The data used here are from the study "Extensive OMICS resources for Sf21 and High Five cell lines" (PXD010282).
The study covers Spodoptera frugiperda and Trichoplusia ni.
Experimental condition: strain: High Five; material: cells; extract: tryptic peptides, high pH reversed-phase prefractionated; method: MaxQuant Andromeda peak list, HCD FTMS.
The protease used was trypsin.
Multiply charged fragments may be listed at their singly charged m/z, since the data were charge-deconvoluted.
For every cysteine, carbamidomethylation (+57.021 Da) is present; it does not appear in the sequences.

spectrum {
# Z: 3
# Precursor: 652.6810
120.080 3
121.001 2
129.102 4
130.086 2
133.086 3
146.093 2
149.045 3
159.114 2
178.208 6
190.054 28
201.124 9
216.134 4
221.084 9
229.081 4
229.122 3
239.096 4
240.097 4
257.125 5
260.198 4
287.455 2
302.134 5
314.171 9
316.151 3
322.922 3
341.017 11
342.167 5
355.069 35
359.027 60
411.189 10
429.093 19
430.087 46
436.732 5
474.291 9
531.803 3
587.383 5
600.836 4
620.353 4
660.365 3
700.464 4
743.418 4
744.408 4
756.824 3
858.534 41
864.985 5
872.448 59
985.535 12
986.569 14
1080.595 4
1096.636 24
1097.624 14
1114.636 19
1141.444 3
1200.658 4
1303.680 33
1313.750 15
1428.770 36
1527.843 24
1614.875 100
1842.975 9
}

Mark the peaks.
660.365 [y5], 872.448 [y7 +PD], 436.732 [y7^2+], 985.535 [y8 +L], 1200.658 [y10 +SK], 600.836 [y10^2+], 1313.750 [y11 +I], 1428.770 [y12 +D], 1527.843 [y13 +V], 1614.875 [y14 +S], 1842.975 [y16 +DL], 229.081 [b2 +[Acetyl]-AD], 342.167 [b3 +L], 129.102 [y1-H2O], 130.086 [y1-NH3], 411.189 [b4-H2O], 314.171 [a3], 302.134 [SVD internal], 316.151 [DLS internal]

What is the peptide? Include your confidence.
[Acetyl]-ADLSVDISKLPDEIRDK
Confidence: 99%

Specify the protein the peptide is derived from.
Disco-interacting protein 2 isoform X1 (LOC118267499, A0A9R0EJD1, Spodoptera frugiperda), residues 3 to 19 (other genes whose proteins hold it: 2).

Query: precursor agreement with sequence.
theoretical_mz=652.6810; error=0.0 ppm.